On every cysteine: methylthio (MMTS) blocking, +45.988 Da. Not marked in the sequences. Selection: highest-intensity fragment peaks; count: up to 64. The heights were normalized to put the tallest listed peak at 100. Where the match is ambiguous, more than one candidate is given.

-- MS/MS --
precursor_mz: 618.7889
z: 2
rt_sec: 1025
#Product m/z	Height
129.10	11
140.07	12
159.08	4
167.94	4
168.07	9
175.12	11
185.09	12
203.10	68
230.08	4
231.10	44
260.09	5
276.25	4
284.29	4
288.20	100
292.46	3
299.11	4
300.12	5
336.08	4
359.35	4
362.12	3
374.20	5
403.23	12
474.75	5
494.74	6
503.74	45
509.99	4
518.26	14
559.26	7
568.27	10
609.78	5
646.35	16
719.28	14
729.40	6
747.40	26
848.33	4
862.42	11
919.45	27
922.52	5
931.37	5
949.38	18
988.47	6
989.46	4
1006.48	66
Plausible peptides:
1. TESGDTKDDLR, probability 99%
Mods: none
Elemental formula: C48H81N15O23
Theoretical neutral mass: 1235.5630 Da
Precursor mass error: +0.2 ppm
Intensity explained: 81%
Cleavages seen: 10 of 10
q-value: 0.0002
Measured neutral mass: 1235.563 Da
Fragment annotation: 288.20 [y(2)], 203.10 [a(2)], 1006.48 [y(9)], 503.74 [y(9)^2], 231.10 [b(2)], 919.45 [y(8)], 747.40 [y(6)], 949.38 [b(9)], 646.35 [y(5)], 518.26 [y(4)], 403.23 [y(3)], 862.42 [y(7)], 175.12 [y(1)], 568.27 [y(10)^2], 559.26 [y(10)-H2O^2], 988.47 [y(9)-H2O], 494.74 [y(9)-H2O^2], 260.09 [internal SGD], 374.20 [y(6)^2], 609.78 [precursor-H2O^2], 300.12 [b(3)-H2O], 931.37 [b(9)-H2O], 989.46 [y(9)-NH3]

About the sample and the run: This one is from Marchantia polymorpha. Enzyme used for proteolysis: trypsin. Instrument = Orbitrap Exploris 480; fragmentation = HCD.